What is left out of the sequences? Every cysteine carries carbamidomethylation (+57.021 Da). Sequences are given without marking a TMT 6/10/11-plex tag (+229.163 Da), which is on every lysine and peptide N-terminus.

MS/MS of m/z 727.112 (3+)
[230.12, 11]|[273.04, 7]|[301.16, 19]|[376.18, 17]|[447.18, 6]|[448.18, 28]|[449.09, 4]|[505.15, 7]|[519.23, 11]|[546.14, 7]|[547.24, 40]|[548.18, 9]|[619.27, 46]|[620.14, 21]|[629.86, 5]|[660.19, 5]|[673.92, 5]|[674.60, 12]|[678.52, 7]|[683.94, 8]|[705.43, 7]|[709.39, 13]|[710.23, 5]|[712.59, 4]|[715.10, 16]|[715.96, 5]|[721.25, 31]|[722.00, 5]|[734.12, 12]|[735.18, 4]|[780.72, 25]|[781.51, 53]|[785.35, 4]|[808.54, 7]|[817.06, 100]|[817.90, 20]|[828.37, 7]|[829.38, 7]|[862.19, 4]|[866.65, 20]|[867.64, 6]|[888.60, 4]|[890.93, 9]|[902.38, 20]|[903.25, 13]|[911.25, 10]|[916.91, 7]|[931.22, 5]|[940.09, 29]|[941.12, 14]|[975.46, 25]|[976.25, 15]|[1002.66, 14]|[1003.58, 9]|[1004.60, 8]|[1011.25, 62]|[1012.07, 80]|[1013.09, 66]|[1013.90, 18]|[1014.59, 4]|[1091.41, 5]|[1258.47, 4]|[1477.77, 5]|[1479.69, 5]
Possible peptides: {"AFVPAILFKDNEK": "99%"}
Modified residues: only the fixed ones
Chemical formula: C95[13C]12H170N19[15N]3O25
Theoretical neutral mass: 2178.3021 Da
Explained intensity: 42%
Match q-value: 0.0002
Organism: Homo sapiens
Observed mass: 2178.314 Da
Order not fixed by the main ion series: P4-I6, L7-F8, K9-D10
Assigned peaks: 817.06 -> y10++; 619.27 -> y3; 547.24 -> b3; 721.25 -> p-H2O+++; 940.09 -> y12++; 448.18 -> b2; 780.72 -> b10++; 620.14 -> y3 M+1; 866.65 -> y11++; 902.38 -> b12++; 301.16 -> b1; 376.18 -> y1; 519.23 -> a3; 548.18 -> b3 M+1; 505.15 -> y2; 546.14 -> y5++; 828.37 -> b6; 273.04 -> a1; 449.09 -> b2 M+1

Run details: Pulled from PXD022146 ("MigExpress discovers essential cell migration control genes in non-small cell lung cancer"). The sample was prepared from Homo sapiens. Recorded for this sample: material: cultured cells (cell lysate); medium: RPMI with 10% FBS. The proteins had been digested by trypsin. For these measurements the instrument was Orbitrap Fusion Lumos and fragmentation was done by CID. Fragment tolerance: 0.5 m/z.